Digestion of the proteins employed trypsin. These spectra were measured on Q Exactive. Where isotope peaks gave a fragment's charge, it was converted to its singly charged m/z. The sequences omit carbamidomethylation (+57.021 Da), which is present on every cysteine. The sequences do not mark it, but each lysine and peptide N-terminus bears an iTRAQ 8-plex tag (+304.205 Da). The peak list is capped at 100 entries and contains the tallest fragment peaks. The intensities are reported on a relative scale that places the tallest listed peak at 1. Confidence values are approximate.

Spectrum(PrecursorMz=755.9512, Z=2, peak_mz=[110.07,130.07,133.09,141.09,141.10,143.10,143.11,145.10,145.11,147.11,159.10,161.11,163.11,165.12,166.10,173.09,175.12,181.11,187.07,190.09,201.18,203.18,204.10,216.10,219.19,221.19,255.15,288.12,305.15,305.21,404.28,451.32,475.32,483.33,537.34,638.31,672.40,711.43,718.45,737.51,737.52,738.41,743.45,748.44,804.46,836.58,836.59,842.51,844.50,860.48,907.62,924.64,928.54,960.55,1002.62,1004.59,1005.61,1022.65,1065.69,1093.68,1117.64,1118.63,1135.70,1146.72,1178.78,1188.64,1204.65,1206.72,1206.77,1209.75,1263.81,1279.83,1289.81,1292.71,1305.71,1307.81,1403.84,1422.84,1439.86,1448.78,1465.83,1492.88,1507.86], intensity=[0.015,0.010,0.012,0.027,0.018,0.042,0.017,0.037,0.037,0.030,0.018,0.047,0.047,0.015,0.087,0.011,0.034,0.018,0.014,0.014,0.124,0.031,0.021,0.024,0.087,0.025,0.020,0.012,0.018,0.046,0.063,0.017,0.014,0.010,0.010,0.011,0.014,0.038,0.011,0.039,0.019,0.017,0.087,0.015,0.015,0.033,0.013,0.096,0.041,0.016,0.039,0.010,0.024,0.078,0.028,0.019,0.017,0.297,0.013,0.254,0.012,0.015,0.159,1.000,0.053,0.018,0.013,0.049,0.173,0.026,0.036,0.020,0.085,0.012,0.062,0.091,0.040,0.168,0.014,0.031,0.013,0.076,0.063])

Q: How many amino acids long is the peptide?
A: 9 residues.

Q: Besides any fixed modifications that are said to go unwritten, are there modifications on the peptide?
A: No modification to report.

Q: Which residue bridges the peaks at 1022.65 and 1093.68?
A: Gap 71.03: alanine (A), residue mass 71.04.

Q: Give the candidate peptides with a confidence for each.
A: KVADALTNA
Match confidence: 0.99

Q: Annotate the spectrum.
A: y2 204.10 | y3 305.15 | b1 737.51 | b2 836.58 | b3 907.62 | b4 1022.65 | b5 1093.68 | b6 1206.77 | b7 1307.81 | b8++ 711.43 | y2-NH3 187.07 | y3-NH3 288.12 | b4-NH3 1005.61 | b7-H2O 1289.81 | b8-H2O 1403.84 | a5 1065.69 | a7 1279.83 | whole tag 305.21

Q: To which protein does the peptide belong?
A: Hemoglobin subunit alpha (HBA1, P69905), residues 62 to 70.

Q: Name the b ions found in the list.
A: b1, b2, b3, b4, b5, b6, b7 and b8.